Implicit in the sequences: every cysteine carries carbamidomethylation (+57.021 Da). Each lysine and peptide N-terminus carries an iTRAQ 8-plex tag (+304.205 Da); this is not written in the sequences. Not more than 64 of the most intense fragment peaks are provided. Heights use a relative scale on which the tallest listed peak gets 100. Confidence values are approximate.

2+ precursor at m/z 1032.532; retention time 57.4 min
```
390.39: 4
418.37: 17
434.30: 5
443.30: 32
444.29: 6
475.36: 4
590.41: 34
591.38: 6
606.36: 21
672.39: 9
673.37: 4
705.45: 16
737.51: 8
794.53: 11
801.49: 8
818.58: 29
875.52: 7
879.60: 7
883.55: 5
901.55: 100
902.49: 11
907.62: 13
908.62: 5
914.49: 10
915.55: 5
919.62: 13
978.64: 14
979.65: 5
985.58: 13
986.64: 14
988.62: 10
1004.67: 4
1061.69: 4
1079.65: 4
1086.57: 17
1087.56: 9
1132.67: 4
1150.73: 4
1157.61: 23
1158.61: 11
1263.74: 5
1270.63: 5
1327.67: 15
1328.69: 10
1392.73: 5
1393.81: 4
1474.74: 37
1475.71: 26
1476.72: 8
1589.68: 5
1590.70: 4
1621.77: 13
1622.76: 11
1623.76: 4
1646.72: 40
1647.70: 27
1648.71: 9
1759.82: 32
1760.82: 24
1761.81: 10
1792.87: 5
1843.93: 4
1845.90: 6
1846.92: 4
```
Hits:
1. IGDFGLATALENDGNPR | high
PTMs: only the fixed ones; Calculated monoisotopic mass: 2063.0590 Da; Explained intensity: 60%; Bond coverage: 13 of 16; Source protein: Interferon-induced, double-stranded RNA-activated protein kinase (Eif2ak2, Q63184); Protein positions: 389-405; Measured neutral mass: 2063.049 Da; Stretches of unproven order: N12-D13, G14-N15, P16-R17
Peaks accounted for: 390.39 -> a1, 418.37 -> b1, 443.30 -> y4, 444.29 -> y4 isotope, 475.36 -> b2, 590.41 -> b3, 591.38 -> b3 isotope, 672.39 -> y6, 673.37 -> y6 isotope, 737.51 -> b4, 794.53 -> b5, 801.49 -> y7, 879.60 -> a6, 907.62 -> b6, 908.62 -> b6 isotope, 914.49 -> y8, 915.55 -> y8 isotope, 978.64 -> b7, 979.65 -> b7 isotope, 985.58 -> y9, 1061.69 -> b8-H2O, 1079.65 -> b8, 1086.57 -> y10, 1087.56 -> y10 isotope, 1132.67 -> b9-H2O, 1150.73 -> b9, 1157.61 -> y11, 1158.61 -> y11 isotope, 1263.74 -> b10, 1270.63 -> y12, 1327.67 -> y13, 1328.69 -> y13 isotope, 1392.73 -> b11, 1393.81 -> b11 isotope, 1474.74 -> y14, 1475.71 -> y14 isotope, 1589.68 -> y15, 1590.70 -> y15 isotope, 1621.77 -> b13, 1622.76 -> b13 isotope, 1646.72 -> y16, 1647.70 -> y16 isotope, 1792.87 -> b15

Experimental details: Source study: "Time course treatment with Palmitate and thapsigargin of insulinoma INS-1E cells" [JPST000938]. The analysed material came from Rattus rattus. Proteolytic enzyme: trypsin. Tandem mass spectra were obtained on LTQ Orbitrap Velos by means of CID fragmentation. Expect fragment mass errors of up to 0.5 m/z.